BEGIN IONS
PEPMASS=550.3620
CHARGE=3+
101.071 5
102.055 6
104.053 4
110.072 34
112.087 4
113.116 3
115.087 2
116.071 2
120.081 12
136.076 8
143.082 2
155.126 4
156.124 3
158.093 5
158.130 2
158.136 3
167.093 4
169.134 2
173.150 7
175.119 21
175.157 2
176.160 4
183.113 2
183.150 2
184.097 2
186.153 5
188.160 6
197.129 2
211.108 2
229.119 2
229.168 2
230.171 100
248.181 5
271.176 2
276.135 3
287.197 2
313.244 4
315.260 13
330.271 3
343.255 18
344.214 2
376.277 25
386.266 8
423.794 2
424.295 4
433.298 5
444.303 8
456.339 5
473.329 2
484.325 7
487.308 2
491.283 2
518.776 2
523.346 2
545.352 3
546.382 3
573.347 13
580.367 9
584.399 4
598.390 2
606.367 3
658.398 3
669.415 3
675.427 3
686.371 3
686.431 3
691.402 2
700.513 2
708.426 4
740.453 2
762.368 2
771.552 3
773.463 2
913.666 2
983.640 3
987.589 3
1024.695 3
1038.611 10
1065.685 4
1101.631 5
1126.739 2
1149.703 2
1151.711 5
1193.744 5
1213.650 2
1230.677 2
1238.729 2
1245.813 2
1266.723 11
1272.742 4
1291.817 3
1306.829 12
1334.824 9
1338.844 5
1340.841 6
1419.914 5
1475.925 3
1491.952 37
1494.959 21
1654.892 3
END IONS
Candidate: [+229.1629]-ILQK[+229.1629]QGFK[+229.1629] (prob. 99%)
PTMs: a TMT 6/10/11-plex tag on the N-terminus, a TMT 6/10/11-plex tag on K4 and a TMT 6/10/11-plex tag on K8 | Theoretical neutral mass: 1648.0644 Da | Matched intensity: 35% | Cleavages seen: 7 of 7 | Species: Homo sapiens | Neutral mass: 1648.064 Da
Marked peaks:
376.277 y1 +K[+229.1629]
523.346 y2 +F
580.367 y3 +G
708.426 y4 +Q
1065.685 y5 +K[+229.1629]
1193.744 y6 +Q
1306.829 y7 +L
343.255 b1 +[+229.1629]-I
456.339 b2 +L
584.399 b3 +Q
1126.739 b6 +K[+229.1629]QG
691.402 y4-NH3
315.260 a1
101.071 immonium Q
120.081 immonium F
230.171 intact tag

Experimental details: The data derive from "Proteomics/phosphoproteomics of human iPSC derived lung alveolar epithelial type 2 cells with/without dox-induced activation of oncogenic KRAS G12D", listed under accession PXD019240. Sample organism: Homo sapiens. Sample conditions: strain: iPSC line with NKX2-1 GFP and SFTPC tdTomato reporters; material: iPSC-derived alveolar epithelial type 2 cells; genotype: doxycycline-inducible KRAS G12D in AAVS1; extract: whole proteome; tmt mix: doxycycline vs vehicle. Digestion of the proteins employed trypsin. What were the spectra measured on? Q Exactive HF-X. The software merged each recognised isotope cluster into one peak at charge 1.